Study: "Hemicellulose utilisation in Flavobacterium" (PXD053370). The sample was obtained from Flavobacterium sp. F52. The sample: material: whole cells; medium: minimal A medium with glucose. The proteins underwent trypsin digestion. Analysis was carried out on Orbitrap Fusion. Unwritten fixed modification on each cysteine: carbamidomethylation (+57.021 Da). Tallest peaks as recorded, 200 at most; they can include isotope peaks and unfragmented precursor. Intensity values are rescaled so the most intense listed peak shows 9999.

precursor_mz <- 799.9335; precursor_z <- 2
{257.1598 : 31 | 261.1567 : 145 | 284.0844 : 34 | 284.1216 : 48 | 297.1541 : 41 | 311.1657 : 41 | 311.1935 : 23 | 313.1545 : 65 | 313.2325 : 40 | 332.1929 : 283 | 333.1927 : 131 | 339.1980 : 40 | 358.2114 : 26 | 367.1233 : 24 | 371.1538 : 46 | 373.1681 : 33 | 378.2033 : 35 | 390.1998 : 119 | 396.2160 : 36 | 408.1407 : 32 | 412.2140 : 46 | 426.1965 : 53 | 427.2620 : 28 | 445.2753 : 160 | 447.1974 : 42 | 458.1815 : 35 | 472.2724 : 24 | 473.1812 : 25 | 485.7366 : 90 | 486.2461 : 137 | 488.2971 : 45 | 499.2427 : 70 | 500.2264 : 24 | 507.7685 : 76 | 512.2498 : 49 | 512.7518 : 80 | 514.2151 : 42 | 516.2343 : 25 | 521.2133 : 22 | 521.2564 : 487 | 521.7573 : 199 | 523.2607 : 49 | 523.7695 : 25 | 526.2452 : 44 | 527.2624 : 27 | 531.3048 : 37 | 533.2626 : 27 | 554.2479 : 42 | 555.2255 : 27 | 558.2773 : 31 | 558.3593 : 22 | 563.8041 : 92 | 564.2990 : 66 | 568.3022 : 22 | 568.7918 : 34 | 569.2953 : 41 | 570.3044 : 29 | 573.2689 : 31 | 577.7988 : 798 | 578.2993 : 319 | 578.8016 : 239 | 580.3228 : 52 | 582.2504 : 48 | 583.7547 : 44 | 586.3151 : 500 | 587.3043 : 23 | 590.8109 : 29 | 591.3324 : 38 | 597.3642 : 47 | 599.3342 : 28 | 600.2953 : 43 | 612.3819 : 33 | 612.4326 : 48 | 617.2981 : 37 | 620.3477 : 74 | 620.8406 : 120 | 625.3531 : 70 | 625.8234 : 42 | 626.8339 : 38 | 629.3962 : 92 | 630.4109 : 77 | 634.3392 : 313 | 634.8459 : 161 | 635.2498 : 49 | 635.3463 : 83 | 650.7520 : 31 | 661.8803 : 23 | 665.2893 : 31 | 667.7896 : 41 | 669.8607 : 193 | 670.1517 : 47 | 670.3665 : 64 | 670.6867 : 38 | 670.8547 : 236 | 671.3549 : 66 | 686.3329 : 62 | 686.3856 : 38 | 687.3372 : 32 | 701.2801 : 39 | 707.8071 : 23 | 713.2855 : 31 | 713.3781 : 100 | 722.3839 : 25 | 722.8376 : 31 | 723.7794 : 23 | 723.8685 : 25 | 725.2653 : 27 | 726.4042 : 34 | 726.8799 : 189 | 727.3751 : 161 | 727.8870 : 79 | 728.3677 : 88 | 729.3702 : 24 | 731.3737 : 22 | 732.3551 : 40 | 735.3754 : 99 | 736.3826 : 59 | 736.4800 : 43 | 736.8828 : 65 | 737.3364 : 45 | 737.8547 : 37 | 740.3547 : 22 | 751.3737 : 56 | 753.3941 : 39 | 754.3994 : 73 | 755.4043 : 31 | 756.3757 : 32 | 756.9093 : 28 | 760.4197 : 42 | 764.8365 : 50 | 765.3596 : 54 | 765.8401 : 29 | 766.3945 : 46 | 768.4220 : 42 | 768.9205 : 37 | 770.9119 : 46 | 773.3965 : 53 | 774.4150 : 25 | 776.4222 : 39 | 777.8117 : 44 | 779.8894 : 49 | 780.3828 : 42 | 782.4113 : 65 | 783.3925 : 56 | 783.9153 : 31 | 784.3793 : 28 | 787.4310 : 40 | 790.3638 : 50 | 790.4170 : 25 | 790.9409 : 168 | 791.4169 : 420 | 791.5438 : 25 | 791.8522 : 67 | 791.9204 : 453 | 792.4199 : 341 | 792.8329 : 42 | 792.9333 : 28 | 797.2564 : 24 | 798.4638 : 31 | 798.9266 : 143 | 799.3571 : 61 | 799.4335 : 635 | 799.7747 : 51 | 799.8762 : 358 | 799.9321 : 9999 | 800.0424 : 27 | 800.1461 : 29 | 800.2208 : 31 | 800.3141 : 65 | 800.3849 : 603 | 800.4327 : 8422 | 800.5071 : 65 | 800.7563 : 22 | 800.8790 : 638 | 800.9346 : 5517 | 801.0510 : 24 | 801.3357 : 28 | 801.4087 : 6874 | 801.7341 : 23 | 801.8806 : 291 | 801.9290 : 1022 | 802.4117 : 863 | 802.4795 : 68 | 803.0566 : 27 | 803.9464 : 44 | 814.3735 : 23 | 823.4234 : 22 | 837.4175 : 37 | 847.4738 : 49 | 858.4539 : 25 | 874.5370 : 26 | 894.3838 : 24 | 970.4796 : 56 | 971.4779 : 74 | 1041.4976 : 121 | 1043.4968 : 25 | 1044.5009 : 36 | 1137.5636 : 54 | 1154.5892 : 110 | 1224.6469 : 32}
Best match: RAIFHETDALIANK
Match probability: 0.99
Lower-ranked matches: none in contention
Modified residues: none
Calculated mass: 1597.8576 Da
Error: -3.2 ppm
Share of listed intensity explained: 34%
Bond coverage: 9 of 13
Measured neutral mass: 1597.852 Da
Ions assigned: [(261.16, "y2"), (313.23, "a3"), (332.19, "y3"), (333.19, "y3 iso1"), (427.26, "y4-H2O"), (445.28, "y4"), (485.74, "b8^2"), (488.30, "b4"), (512.25, "b9-H2O^2"), (512.75, "b9-NH3^2"), (521.26, "b9^2"), (521.76, "b9^2 iso1"), (527.26, "internal-IFHE"), (558.36, "y5"), (568.79, "b10-H2O^2"), (569.30, "b10-H2O^2 iso1"), (577.80, "b10^2"), (578.30, "b10^2 iso1"), (578.80, "b10^2 iso2"), (625.35, "b5"), (625.82, "b11-NH3^2"), (629.40, "y6"), (634.34, "b11^2"), (634.85, "b11^2 iso1"), (635.35, "b11^2 iso2"), (669.86, "b12^2"), (670.37, "b12^2 iso1"), (713.38, "y13-NH3^2"), (726.40, "y7-H2O"), (726.88, "b13^2"), (727.38, "b13^2 iso1"), (754.40, "b6"), (755.40, "b6 iso1"), (791.42, "precursor-NH3^2"), (791.92, "precursor-NH3^2 iso1"), (792.42, "precursor-NH3^2 iso2"), (799.93, "precursor^2"), (970.48, "b8"), (1041.50, "b9"), (1137.56, "b10-NH3"), (1154.59, "b10")]